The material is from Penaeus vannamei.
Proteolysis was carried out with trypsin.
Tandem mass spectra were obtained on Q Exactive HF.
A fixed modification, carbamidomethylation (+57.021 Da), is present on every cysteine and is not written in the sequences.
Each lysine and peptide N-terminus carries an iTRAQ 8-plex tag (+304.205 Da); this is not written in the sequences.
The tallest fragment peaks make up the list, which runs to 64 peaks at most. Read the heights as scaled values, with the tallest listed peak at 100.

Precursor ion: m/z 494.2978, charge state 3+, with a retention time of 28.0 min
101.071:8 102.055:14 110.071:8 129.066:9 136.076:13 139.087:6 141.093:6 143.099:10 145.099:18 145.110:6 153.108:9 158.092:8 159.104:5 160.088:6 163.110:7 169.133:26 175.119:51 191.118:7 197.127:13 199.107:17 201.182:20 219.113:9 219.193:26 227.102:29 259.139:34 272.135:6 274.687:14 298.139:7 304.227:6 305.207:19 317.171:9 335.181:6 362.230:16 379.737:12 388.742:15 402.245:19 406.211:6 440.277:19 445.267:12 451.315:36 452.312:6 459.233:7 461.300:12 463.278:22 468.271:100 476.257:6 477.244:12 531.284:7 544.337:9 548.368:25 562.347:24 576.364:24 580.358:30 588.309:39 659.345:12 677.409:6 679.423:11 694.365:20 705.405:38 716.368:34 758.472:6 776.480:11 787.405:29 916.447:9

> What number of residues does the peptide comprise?
8 residues.

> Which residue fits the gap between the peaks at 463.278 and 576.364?
The residue matching the gap of 113.086 is leucine or isoleucine (L/I), residue mass 113.084.

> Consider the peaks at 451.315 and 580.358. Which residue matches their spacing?
The residue matching the gap of 129.043 is glutamate (E), residue mass 129.043.

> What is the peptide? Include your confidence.
GTLEPVEK, 99%

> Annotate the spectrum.
451.315,y1
580.358,y2
679.423,y3
776.480,y4
388.742,y4++
362.230,b1
463.278,b2
576.364,b3
705.405,b4
562.347,y2-H2O
758.472,y4-H2O
379.737,y4-H2O++
445.267,b2-H2O
548.368,a3
677.409,a4
102.055,immonium E

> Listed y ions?
y1, y2, y3 and y4.